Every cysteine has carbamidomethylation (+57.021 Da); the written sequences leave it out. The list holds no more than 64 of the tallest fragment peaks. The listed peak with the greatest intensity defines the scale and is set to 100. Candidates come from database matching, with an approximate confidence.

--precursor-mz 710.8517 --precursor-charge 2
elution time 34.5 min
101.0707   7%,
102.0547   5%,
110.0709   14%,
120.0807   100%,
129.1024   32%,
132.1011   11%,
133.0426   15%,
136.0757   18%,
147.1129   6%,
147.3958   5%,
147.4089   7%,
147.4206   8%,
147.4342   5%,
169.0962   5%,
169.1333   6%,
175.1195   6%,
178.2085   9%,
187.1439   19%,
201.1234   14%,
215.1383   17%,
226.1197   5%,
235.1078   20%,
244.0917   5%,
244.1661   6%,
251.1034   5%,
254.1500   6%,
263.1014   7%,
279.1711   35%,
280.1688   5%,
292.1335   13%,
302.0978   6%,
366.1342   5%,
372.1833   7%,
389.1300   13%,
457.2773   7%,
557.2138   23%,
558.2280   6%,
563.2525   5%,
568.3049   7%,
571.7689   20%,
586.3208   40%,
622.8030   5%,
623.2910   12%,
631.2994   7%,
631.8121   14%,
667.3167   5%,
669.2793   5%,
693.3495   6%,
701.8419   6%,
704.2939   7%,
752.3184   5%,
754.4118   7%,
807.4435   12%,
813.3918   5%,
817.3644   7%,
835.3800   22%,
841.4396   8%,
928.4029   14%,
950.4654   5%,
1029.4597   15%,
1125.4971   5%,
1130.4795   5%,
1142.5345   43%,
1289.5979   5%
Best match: ITKNEPASADDFL (confidence 0.99)
PTMs: none; Explained intensity: 58%; Termini: one end was not made by the enzyme
Peak annotations:
102.0547 → E immonium
120.0807 → F immonium
132.1011 → y(1)
169.0962 → int. PA
187.1439 → a(2)
215.1383 → b(2)
235.1078 → int. DF-CO
244.0917 → int. NE
263.1014 → int. DF
279.1711 → y(2)
302.0978 → int. ADD
372.1833 → int. KNE
389.1300 → int. SADD
457.2773 → b(4)
557.2138 → int. PASADD
563.2525 → b(11)-NH3++
568.3049 → b(5)-H2O
571.7689 → b(11)++
586.3208 → b(5)
701.8419 → parent-H2O++
754.4118 → b(7)
817.3644 → y(8)-H2O
835.3800 → y(8)
841.4396 → b(8)
1125.4971 → b(11)-NH3
1142.5345 → b(11)
1289.5979 → b(12)

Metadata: Experimental condition: run type: standard; material: synthetic tryptic peptide pool. Instrument: Orbitrap Fusion ETD (fragmentation by HCD). Material: synthetic peptides.